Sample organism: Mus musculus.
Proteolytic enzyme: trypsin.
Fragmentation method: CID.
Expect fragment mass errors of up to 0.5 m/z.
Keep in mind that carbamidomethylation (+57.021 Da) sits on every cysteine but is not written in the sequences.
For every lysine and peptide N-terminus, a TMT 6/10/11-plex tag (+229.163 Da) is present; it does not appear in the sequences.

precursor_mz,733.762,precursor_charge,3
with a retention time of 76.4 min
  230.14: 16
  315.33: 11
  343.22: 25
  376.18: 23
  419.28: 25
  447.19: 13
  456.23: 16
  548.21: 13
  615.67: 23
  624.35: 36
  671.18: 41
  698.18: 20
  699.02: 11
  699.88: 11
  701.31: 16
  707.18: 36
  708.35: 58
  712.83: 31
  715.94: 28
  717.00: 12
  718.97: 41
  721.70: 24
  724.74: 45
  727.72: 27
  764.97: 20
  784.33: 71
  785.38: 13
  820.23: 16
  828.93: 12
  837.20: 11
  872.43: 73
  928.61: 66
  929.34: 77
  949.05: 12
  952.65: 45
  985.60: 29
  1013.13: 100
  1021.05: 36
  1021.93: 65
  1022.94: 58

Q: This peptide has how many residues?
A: 17 residues in total.

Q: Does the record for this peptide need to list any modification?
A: No, there is none to report.

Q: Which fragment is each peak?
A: y6 = 837.20 | y6^2+ = 419.28 | y10^2+ = 624.35 | y12^2+ +PA = 708.35 | y13^2+ +L = 764.97 | y14^2+ +Q = 828.93 | y15^2+ +S = 872.43 | y16^2+ +I = 929.34 | b1 +I = 343.22 | b2 +I = 456.23 | b4 +SQ = 671.18 | b5 +L = 784.33 | b7 +PA = 952.65 | b16^2+ = 1013.13 | precursor-H2O^3+ = 727.72 | b5 isotope = 785.38

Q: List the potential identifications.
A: IISQLPAPALEYETLRR
Probability correct: 0.99
Competing matches: n/a